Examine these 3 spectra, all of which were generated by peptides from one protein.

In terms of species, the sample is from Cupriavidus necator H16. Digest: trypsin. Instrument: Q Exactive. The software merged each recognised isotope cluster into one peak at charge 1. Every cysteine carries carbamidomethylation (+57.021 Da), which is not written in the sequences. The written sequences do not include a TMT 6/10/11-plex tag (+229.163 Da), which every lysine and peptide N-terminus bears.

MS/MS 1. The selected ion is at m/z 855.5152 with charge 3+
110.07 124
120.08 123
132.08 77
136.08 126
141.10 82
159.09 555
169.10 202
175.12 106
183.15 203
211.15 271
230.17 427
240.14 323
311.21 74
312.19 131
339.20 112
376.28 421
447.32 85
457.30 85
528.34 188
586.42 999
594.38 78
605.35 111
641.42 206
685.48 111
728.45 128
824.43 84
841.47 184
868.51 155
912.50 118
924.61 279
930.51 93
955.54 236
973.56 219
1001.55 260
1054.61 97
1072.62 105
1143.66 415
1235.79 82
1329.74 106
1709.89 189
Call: NIALSTGSVAWPLTPAAVPLK - high, 99%
Peak identities: {"y3": 586.42, "immonium W": 159.09, "tag ion": 230.17, "y1": 376.28, "b10": 1143.66, "internal-PAA": 240.14, "y7": 924.61, "internal-PL": 211.15, "b8-H2O": 955.54, "b8": 973.56, "b4": 641.42, "internal-PL-CO": 183.15, "internal-PA": 169.10, "b3": 528.34, "y15^2+": 868.51, "internal-PLT": 312.19, "b5": 728.45, "internal-PAAV": 339.20, "y4": 685.48, "b11": 1329.74, "b9": 1072.62, "b2": 457.30, "y10": 1235.79, "internal-PA-CO": 141.10}

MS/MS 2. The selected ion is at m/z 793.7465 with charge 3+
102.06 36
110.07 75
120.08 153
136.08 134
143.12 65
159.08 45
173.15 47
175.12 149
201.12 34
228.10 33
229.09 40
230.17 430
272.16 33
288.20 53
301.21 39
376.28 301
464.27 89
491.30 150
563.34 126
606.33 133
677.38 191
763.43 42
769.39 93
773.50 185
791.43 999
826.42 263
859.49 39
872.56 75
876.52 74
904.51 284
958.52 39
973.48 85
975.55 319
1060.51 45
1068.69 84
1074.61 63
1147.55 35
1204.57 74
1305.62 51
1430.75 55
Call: FSVNNIAVTGSSFGYDDK - high, 99%
Peak identities: {"b5": 791.43, "tag ion": 230.17, "b7": 975.55, "y1": 376.28, "b6": 904.51, "y5": 826.42, "b4": 677.38, "immonium F": 120.08, "y2": 491.30, "immonium Y": 136.08, "y3": 606.33, "b3": 563.34, "y4": 769.39, "b2": 464.27, "y6": 973.48, "y9": 1204.57, "a6": 876.52, "b8": 1074.61, "y10": 1305.62, "y7": 1060.51, "internal-TG": 159.08, "a5": 763.43, "internal-NN": 229.09, "b7-NH3": 958.52, "y8": 1147.55, "internal-VT": 201.12, "internal-AVT": 272.16}

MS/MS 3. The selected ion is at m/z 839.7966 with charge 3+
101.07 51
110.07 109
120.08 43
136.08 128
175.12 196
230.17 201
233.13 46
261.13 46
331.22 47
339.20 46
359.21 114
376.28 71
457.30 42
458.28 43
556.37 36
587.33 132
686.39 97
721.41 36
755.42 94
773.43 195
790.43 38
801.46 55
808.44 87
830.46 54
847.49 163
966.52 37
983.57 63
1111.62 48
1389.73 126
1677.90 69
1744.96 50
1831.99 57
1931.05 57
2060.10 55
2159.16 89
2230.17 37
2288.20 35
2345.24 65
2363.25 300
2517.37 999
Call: EVEVSPLQPYLADRFNAALR - high, 99%
Peak identities: {"precursor": 2517.37, "tag ion": 230.17, "y1": 175.12, "b5": 773.43, "y7": 847.49, "b3": 587.33, "immonium Y": 136.08, "y12-NH3": 1389.73, "b1": 359.21, "b4": 686.39, "b5-H2O": 755.42, "b17": 2159.16, "b7": 983.57, "y17": 1931.05, "y16": 1831.99, "y18": 2060.10, "y7-NH3": 830.46, "immonium Q": 101.07, "y15": 1744.96, "b8": 1111.62, "a1": 331.22, "internal-PLQ": 339.20, "internal-PY-CO": 233.13, "internal-PY": 261.13, "immonium F": 120.08, "b2": 458.28, "b18": 2230.17}

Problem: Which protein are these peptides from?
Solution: Conserved hypothetical membrane protein (H16_B2071, Q0JZH1).

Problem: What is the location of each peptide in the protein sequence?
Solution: FSVNNIAVTGSSFGYDDK (166-183), NIALSTGSVAWPLTPAAVPLK (706-726), EVEVSPLQPYLADRFNAALR (758-777).

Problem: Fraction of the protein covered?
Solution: The sequence coverage is 59 of 1329 residues, equal to 4%.